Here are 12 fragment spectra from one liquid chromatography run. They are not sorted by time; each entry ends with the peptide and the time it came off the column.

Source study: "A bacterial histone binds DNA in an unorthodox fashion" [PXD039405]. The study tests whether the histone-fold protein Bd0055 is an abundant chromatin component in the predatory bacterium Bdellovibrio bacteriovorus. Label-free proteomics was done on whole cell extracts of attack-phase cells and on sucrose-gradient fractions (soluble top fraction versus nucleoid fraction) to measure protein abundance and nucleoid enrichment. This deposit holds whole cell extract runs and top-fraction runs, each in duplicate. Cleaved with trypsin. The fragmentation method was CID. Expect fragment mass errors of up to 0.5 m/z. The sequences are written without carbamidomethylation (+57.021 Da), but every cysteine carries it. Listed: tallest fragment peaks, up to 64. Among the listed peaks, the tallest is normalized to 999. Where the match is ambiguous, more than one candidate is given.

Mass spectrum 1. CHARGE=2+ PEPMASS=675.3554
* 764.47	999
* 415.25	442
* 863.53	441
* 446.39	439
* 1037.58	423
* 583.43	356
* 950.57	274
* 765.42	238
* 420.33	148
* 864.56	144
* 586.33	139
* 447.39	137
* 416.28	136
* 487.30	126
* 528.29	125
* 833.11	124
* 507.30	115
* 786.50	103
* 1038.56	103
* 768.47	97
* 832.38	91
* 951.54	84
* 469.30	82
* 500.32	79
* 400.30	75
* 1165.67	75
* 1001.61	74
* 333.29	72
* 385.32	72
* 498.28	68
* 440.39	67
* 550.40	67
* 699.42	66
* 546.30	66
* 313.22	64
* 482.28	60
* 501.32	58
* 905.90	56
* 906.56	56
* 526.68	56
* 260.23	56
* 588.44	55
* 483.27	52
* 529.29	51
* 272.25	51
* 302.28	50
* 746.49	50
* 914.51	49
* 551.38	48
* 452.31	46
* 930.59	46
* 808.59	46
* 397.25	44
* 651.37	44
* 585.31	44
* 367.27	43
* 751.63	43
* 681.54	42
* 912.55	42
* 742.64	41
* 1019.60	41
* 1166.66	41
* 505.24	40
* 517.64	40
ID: LAQSSVLSGSSWK 0.99
What each peak is:
y2 333.29
y3 420.33
y4 507.30
y6 651.37
y7 764.47
y8 863.53
y9 950.57
y10 1037.58
y11 1165.67
y11++ 583.43
b3 313.22
b4 400.30
b5 487.30
b6 586.33
b7 699.42
b8 786.50
b10 930.59
y5-H2O 546.30
y7-H2O 746.49
y10-H2O 1019.60
b5-H2O 469.30
b7-H2O 681.54
b8-H2O 768.47
b10-H2O 912.55
y7 iso1 765.42
y8 iso1 864.56
y9 iso1 951.54
y10 iso1 1038.56
y11 iso1 1166.66
Elution time: 84.7 minutes

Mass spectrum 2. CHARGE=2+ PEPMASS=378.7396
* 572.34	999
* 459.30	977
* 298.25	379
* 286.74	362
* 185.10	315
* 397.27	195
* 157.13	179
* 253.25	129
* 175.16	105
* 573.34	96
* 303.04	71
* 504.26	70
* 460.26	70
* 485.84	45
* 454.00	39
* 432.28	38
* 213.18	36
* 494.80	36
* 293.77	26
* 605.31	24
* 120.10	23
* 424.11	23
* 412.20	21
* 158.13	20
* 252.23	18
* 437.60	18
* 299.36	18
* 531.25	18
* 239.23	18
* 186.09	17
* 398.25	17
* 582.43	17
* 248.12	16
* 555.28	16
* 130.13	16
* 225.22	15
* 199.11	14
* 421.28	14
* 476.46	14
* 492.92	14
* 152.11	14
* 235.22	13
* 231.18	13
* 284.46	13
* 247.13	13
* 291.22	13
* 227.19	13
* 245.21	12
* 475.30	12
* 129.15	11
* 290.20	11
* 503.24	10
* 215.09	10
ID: ALIVGQR 0.98
What each peak is:
y1 175.16
y2 303.04
y4 459.30
y5 572.34
y5++ 286.74
b2 185.10
b3 298.25
b4 397.27
a2 or y1-H2O 157.13
b4 iso1 398.25
y4 iso1 460.26
y5 iso1 573.34
Elution time: 46.3 minutes

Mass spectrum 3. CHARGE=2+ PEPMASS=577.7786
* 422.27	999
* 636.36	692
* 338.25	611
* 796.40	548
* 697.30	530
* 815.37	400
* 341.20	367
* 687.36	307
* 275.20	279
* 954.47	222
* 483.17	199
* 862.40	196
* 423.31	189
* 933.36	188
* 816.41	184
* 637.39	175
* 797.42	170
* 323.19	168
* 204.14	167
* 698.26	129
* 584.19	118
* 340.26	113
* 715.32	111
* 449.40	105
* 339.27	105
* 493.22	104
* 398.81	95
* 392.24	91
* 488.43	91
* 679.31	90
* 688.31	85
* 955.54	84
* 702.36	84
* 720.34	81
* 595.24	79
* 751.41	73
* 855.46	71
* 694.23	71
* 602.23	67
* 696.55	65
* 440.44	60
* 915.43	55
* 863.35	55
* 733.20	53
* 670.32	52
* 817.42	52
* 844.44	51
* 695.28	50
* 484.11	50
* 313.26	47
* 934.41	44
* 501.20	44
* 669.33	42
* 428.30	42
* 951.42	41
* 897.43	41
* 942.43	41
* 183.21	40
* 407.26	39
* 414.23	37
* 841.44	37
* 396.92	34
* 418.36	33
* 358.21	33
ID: EAGTCTIFAGK 0.99
What each peak is:
y2 204.14
y3 275.20
y4 422.27
y6 636.36
y7 796.40
y7++ 398.81
y8 897.43
y8++ 449.40
y9 954.47
b7 733.20
b9 951.42
b2-H2O 183.21
b4-H2O 341.20
b5-H2O 501.20
b6-H2O 602.23
b7-H2O 715.32
b8-H2O 862.40
b9-H2O 933.36
y4 iso1 423.31
y6 iso1 637.39
y7 iso1 797.42
b8-H2O iso1 863.35
b9-H2O iso1 934.41
y9 iso1 955.54
Elution time: 66.9 minutes

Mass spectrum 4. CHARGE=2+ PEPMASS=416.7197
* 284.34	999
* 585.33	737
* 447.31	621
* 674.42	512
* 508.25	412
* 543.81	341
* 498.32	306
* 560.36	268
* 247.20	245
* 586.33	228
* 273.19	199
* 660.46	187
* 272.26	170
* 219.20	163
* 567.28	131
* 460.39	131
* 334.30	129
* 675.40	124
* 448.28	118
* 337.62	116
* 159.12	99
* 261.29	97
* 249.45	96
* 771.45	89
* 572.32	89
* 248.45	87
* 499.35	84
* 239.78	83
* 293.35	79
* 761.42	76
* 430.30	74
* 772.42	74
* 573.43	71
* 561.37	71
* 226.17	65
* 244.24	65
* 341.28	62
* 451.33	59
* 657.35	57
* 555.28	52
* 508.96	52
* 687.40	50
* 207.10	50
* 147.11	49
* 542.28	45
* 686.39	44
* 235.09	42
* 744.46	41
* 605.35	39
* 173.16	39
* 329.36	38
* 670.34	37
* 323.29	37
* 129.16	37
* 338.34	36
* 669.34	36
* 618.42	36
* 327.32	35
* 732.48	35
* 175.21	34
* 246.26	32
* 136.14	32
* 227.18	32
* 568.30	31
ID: ASNLWNK 0.99
What each peak is:
y1 147.11
y2 261.29
y3 447.31
y4 560.36
y5 674.42
y6 761.42
b3 273.19
b5 572.32
b6 686.39
y1-H2O 129.16
y2-NH3 244.24
y3-NH3 430.30
y5-NH3 657.35
y6-NH3 744.46
b5-NH3 555.28
b6-NH3 669.34
y3 iso1 448.28
y4 iso1 561.37
y5 iso1 675.40
Elution time: 46.1 minutes

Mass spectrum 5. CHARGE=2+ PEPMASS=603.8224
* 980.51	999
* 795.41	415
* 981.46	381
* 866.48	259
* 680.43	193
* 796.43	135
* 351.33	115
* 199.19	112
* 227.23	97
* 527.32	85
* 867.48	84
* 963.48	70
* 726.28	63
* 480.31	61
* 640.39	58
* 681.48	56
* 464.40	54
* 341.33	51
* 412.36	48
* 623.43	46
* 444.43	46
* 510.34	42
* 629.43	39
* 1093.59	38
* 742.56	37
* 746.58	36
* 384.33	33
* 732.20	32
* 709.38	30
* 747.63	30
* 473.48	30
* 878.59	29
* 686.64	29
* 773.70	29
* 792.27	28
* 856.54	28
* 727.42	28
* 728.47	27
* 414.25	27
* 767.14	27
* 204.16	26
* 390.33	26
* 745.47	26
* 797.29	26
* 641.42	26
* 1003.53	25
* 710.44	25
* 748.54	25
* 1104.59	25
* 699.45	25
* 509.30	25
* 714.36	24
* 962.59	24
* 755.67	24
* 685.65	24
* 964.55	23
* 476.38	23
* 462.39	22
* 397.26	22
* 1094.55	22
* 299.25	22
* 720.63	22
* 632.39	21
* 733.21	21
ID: LLNADISEFGK 0.99
What each peak is:
y2 204.16
y3 351.33
y4 480.31
y6 680.43
y7 795.41
y8 866.48
y9 980.51
y10 1093.59
b2 227.23
b3 341.33
b4 412.36
b5 527.32
b6 640.39
b8 856.54
b9 1003.53
y9-H2O 962.59
y9-NH3 963.48
b5-H2O 509.30
b5-NH3 510.34
b6-NH3 623.43
b7-H2O 709.38
a2 199.19
a4 384.33
a7 699.45
b6 iso1 641.42
y6 iso1 681.48
y7 iso1 796.43
y8 iso1 867.48
y9-NH3 iso1 964.55
y9 iso1 981.46
y10 iso1 1094.55
Elution time: 104.0 minutes

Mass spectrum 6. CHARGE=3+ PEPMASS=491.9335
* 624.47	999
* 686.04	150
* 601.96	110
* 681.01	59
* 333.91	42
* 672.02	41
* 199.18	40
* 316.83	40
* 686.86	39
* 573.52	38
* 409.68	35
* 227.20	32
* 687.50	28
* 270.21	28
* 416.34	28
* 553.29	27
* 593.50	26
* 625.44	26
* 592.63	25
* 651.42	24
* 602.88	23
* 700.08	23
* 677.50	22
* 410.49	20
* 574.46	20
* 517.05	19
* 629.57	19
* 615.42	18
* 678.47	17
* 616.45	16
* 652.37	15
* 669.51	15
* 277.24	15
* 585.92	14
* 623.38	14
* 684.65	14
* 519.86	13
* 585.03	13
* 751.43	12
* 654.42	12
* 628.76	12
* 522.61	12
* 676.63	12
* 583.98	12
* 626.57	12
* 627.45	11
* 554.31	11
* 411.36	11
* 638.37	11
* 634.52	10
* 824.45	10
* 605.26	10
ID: LITNVDADDRITK 0.95
What each peak is:
y5++ 316.83
y7++ 409.68
y11++ 624.47
y12++ 681.01
b2 227.20
a2 199.18
Elution time: 66.5 minutes

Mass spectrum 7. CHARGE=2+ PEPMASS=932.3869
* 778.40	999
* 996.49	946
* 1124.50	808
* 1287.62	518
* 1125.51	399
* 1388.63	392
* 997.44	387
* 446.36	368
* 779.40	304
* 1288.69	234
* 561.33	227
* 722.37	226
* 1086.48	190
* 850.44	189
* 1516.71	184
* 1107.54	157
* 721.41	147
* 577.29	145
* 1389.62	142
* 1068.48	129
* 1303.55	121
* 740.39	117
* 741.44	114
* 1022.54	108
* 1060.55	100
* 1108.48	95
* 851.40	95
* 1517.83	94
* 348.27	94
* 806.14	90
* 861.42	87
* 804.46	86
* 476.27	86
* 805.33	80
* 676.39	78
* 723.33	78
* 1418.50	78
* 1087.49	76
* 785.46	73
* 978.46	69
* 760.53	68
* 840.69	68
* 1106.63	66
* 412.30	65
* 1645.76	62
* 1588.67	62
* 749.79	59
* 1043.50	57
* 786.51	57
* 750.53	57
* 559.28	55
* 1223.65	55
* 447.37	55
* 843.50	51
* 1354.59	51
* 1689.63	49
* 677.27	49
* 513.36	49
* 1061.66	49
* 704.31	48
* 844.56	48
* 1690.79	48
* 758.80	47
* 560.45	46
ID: M(ox)AEQTYQAM(ox)GCDGLTR 0.99
What each peak is:
y4 446.36
y5 561.33
y6 721.41
y7 778.40
y9 996.49
y10 1124.50
y11 1287.62
y12 1388.63
y13 1516.71
y13++ 758.80
y14 1645.76
b3 348.27
b4 476.27
b5 577.29
b6 740.39
b9 1086.48
b11 1303.55
b12 1418.50
b14 1588.67
b15 1689.63
y6-NH3 704.31
y7-H2O 760.53
y9-H2O 978.46
y10-H2O 1106.63
y10-NH3 1107.54
b5-H2O 559.28
b6-H2O 722.37
b7-H2O 850.44
b9-H2O 1068.48
y4 iso1 447.37
y7 iso1 779.40
y9 iso1 997.44
b9 iso1 1087.49
y10-NH3 iso1 1108.48
y10 iso1 1125.51
y11 iso1 1288.69
y12 iso1 1389.62
y13 iso1 1517.83
b15 iso1 1690.79
Elution time: 61.1 minutes

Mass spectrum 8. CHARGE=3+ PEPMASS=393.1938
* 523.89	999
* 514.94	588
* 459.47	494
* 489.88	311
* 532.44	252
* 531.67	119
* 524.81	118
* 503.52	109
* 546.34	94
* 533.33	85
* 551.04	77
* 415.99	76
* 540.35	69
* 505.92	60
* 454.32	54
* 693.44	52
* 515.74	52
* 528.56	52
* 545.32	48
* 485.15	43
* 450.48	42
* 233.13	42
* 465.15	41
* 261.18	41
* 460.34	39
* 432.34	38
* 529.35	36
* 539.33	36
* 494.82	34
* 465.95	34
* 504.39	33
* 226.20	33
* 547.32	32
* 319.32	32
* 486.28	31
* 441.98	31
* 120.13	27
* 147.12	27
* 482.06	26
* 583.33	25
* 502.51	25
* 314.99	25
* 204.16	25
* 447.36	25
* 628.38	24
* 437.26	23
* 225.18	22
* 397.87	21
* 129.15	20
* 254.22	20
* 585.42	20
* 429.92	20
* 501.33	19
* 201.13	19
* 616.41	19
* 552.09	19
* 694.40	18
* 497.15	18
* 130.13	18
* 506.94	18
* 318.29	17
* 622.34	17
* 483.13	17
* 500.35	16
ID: MESHFGTQIK 0.99
What each peak is:
y1 147.12
y5 546.34
y6 693.44
y8++ 459.47
y9++ 523.89
b2 261.18
b4 485.15
y9-H2O++ 514.94
a2 233.13
imm F 120.13
y5 iso1 547.32
y6 iso1 694.40
Elution time: 45.1 minutes

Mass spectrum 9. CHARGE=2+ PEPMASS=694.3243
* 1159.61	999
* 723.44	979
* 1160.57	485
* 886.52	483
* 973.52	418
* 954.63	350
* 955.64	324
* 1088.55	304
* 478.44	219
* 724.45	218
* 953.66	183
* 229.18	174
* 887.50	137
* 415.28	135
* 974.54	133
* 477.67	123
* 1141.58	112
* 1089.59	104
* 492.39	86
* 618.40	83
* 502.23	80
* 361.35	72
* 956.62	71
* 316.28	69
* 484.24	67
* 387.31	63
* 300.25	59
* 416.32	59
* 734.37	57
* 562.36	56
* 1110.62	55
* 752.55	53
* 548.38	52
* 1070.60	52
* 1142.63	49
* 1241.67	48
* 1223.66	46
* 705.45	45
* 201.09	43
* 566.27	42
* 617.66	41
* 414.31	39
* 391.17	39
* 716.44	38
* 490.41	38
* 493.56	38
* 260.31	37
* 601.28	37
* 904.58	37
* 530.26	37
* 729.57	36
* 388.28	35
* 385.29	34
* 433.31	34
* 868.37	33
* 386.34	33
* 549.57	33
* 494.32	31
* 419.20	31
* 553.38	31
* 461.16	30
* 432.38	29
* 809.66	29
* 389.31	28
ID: VEADSYSGSMTLK 0.99
What each peak is:
y2 260.31
y3 361.35
y4 492.39
y7 723.44
y8 886.52
y9 973.52
y10 1088.55
y11 1159.61
b2 229.18
b3 300.25
b4 415.28
b5 502.23
b12 1241.67
y5-NH3 562.36
y6-H2O 618.40
y7-H2O 705.45
y9-H2O++ 478.44
y10-H2O 1070.60
y11-H2O 1141.58
b5-H2O 484.24
b7-H2O 734.37
b11-H2O 1110.62
b12-H2O 1223.66
a4 387.31
y4 iso1 493.56
y7 iso1 724.45
y8 iso1 887.50
y9 iso1 974.54
y10 iso1 1089.59
y11 iso1 1160.57
Elution time: 76.7 minutes

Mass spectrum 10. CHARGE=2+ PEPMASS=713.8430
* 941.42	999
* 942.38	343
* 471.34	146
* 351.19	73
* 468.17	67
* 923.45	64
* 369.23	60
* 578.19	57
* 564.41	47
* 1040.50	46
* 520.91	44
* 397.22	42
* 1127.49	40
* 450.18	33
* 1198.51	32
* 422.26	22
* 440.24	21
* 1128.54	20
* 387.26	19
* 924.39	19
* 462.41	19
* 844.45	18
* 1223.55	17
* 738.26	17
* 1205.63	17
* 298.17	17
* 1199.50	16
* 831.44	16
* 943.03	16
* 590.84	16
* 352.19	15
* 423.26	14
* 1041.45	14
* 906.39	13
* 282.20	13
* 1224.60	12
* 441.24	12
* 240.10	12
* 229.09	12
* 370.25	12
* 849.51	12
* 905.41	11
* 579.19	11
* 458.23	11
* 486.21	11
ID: EVASVPEHGTSEGK 0.99
What each peak is:
y6 578.19
y9 941.42
y9++ 471.34
y10 1040.50
y10++ 520.91
y11 1127.49
y11++ 564.41
y12 1198.51
y9-H2O 923.45
b4-H2O 369.23
b5-H2O 468.17
b4-H2O iso1 370.25
y6 iso1 579.19
y9 iso1 942.38
y10 iso1 1041.45
y11 iso1 1128.54
y12 iso1 1199.50
Elution time: 33.5 minutes

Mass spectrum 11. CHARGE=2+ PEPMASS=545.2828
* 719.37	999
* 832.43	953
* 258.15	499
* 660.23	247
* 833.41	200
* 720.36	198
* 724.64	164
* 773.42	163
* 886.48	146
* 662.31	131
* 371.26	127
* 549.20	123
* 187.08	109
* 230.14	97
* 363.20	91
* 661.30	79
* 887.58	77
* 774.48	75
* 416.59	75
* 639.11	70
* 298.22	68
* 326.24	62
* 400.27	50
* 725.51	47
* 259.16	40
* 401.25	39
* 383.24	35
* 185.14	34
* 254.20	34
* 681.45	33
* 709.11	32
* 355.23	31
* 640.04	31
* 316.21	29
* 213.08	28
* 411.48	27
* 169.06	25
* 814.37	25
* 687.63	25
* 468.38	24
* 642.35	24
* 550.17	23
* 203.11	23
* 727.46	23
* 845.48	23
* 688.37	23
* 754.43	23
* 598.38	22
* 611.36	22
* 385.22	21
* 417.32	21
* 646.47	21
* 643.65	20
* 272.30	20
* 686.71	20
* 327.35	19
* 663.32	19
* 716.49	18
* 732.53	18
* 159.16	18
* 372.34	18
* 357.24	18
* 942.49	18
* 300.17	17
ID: AWLGLGESEK 0.99
What each peak is:
y3 363.20
y5 549.20
y6 662.31
y7 719.37
y8 832.43
b2 258.15
b3 371.26
b6 598.38
b7 727.46
b8 814.37
a2 230.14
a4 400.27
imm W 159.16
b3 iso1 372.34
y5 iso1 550.17
y6 iso1 663.32
y7 iso1 720.36
y8 iso1 833.41
Elution time: 93.2 minutes

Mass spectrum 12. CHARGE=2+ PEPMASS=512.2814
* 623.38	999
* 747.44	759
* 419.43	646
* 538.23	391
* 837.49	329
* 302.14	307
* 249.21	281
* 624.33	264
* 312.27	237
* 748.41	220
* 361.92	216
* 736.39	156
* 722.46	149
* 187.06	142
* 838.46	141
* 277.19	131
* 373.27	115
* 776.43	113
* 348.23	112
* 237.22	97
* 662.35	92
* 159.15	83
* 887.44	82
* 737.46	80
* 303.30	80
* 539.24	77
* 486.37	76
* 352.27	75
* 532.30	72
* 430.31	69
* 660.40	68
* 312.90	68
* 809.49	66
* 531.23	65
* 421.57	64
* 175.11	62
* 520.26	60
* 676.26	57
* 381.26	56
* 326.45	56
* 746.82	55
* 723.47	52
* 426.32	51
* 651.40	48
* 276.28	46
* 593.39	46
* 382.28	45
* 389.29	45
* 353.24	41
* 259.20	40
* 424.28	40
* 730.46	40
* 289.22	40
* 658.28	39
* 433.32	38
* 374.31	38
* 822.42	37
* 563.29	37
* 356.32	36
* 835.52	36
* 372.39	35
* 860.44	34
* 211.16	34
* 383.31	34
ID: SVDVHPLTR 0.99
What each peak is:
y1 175.11
y2 276.28
y3 389.29
y4 486.37
y5 623.38
y5++ 312.27
y6 722.46
y6++ 361.92
y7 837.49
y7++ 419.43
b2 187.06
b3 302.14
b5 538.23
b7 748.41
y2-NH3 259.20
b5-H2O 520.26
b7-H2O 730.46
a2 159.15
b5 iso1 539.24
y5 iso1 624.33
y6 iso1 723.47
y7 iso1 838.46
Elution time: 44.2 minutes